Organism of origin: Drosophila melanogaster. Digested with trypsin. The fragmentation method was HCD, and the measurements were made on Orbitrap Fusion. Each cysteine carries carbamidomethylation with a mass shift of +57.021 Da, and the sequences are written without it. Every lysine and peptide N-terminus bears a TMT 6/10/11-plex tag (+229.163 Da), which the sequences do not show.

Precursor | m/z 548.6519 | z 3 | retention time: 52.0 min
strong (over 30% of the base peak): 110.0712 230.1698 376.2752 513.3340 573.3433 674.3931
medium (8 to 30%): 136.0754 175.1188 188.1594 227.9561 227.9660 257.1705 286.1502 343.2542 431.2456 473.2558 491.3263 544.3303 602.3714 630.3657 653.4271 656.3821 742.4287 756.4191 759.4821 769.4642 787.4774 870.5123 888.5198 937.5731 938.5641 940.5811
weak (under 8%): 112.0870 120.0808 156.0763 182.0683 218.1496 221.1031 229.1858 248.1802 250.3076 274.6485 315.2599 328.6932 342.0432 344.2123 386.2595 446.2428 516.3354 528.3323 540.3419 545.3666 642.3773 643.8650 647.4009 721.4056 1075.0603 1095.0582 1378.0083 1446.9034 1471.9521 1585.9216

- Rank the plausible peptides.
  LTETLTNEHK
Posterior probability: 99%

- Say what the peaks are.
  230.17: intact tag
376.28: y1
110.07: imm. H
674.39: b4
573.34: b3
513.33: y2
257.17: y2++
656.38: b4-H2O
870.51: b6-H2O
343.25: b1
769.46: b5-H2O
759.48: a5
888.52: b6
787.48: b5
756.42: y4
642.38: y3
315.26: a1

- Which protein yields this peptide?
  Nucleosome-remodeling factor subunit NURF301 (E(bx), Q9W0T1), residues 478 to 487.

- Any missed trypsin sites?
  None were missed.